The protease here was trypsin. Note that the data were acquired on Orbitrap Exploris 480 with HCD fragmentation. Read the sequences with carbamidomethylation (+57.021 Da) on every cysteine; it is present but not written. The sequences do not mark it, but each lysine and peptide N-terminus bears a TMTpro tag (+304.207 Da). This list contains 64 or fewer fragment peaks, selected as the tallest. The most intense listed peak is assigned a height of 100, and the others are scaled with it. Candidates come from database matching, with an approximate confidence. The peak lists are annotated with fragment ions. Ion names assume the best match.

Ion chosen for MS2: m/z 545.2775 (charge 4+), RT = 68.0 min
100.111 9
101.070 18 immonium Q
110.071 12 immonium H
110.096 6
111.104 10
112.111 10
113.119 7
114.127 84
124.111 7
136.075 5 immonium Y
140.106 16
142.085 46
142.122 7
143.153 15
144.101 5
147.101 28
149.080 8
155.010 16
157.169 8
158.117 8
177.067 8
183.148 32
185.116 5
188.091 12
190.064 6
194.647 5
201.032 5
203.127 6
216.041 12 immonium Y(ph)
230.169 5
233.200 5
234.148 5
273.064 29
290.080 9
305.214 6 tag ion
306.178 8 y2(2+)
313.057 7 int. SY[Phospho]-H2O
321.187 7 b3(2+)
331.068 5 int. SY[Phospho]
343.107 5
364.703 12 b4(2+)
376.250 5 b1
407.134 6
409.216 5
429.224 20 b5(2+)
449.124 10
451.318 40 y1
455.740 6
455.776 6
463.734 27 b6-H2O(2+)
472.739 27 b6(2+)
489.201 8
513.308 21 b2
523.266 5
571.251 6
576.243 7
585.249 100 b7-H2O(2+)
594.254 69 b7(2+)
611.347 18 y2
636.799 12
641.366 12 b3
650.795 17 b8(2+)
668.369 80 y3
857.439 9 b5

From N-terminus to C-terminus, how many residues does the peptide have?
Residue count: 13.

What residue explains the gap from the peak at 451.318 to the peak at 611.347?
For a gap of 160.029, the match is cysteine (C) with carbamidomethylation, with residue mass 160.031.

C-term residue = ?
Lysine [K].

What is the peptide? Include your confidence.
AHQSESY[Phospho]LPIGCK (0.98)

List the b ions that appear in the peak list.
b1, b2, b3, b4, b5, b6, b7 and b8.

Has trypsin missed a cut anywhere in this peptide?
Count: 0.

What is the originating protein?
Breast cancer anti-estrogen resistance protein 3 (BCAR3, O75815), residues 335 to 347.